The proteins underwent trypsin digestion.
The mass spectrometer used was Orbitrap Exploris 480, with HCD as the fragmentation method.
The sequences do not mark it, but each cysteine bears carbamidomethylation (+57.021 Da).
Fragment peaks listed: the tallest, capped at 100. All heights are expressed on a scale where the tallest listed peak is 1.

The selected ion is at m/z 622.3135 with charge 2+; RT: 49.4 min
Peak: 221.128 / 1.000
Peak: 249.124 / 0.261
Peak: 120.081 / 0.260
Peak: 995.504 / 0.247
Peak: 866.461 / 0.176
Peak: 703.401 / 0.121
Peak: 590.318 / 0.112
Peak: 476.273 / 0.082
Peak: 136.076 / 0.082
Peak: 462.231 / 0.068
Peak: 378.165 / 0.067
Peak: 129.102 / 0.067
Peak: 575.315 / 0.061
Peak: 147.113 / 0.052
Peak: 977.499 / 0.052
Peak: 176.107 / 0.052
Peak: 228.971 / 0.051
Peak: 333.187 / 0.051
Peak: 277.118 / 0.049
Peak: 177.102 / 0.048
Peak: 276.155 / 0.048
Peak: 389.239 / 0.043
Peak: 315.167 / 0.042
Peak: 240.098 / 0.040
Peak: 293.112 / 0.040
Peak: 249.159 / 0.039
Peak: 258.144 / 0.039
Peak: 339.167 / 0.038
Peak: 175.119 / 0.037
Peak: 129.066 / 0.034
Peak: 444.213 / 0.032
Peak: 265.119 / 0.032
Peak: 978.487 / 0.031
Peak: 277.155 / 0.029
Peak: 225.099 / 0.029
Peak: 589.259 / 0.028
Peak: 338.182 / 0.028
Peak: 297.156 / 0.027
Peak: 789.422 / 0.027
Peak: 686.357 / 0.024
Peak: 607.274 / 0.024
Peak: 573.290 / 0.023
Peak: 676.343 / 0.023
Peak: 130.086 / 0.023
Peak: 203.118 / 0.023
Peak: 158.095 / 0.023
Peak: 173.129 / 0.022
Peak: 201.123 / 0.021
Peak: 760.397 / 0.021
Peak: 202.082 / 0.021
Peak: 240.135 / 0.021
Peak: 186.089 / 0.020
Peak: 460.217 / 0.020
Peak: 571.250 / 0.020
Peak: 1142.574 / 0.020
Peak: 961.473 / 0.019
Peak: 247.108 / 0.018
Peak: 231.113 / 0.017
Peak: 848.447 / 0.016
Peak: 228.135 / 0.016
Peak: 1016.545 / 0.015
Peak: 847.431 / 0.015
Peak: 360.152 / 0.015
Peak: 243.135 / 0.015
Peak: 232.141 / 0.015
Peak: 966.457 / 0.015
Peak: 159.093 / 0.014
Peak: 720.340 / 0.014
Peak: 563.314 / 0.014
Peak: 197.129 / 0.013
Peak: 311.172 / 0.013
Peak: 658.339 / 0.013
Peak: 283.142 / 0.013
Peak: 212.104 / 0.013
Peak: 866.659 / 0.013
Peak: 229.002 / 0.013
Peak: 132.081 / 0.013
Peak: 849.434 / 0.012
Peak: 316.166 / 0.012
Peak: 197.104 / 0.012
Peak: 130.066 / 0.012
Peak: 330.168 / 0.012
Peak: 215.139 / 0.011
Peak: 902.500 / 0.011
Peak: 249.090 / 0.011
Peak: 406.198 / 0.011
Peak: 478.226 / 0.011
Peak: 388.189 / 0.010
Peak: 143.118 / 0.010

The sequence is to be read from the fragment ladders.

The precursor at m/z 622.3135, charge 2+, has a neutral mass of 1242.612 Da.

y ladder, starting at 19.018 for water plus a proton, read from the C-terminus:
y1 147.113: +128.095 = K
y2 276.155: +129.042 = E
y3 389.239: +113.084 = L/I
y4 476.273: +87.034 = S
y5 590.318: +114.045 = N
y6 703.401: +113.083 = L/I
y7 866.461: +163.060 = Y
y8 995.504: +129.043 = E
y9 1142.574: +147.070 = F
From the end of the y ladder to the whole peptide (MH+): 101.05 = T

Reading the b ions from the N-terminus, with a proton (1.007) as the start:
b2 249.124: +248.117 = possibly F + T (order not shown)
b3 378.165: +129.041 = E

The spectrum is assigned to TFEYLNSLEK, calculated mass 1242.613 Da. The mass differences alone cannot distinguish L from I.

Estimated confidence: very strong
Matched peaks: imm F 120.08 | y1-H2O 129.10 | y1-NH3 130.09 | imm Y 136.08 | y1 147.11 | internal SL-CO 173.13 | internal SL 201.12 | internal NS 202.08 | internal LE-CO 215.14 | a2 221.13 | internal LN 228.14 | b2-H2O 231.11 | internal LE 243.14 | b2 249.12 | internal YL-CO 249.16 | y2-H2O 258.14 | internal EY-CO 265.12 | y2 276.16 | internal FE 277.12 | internal YL 277.16 | internal EY 293.11 | internal LNS-H2O 297.16 | internal LNS 315.17 | internal SLE 330.17 | b3-H2O 360.15 | b3 378.17 | internal EYL-H2O 388.19 | y3 389.24 | internal EYL 406.20 | y4 476.27 | y5-NH3 573.29 | y5 590.32 | y6 703.40 | y7-H2O 848.45 | y7-NH3 849.43 | y7 866.46 | y8-H2O 977.50 | y8-NH3 978.49 | y8 995.50 | y9 1142.57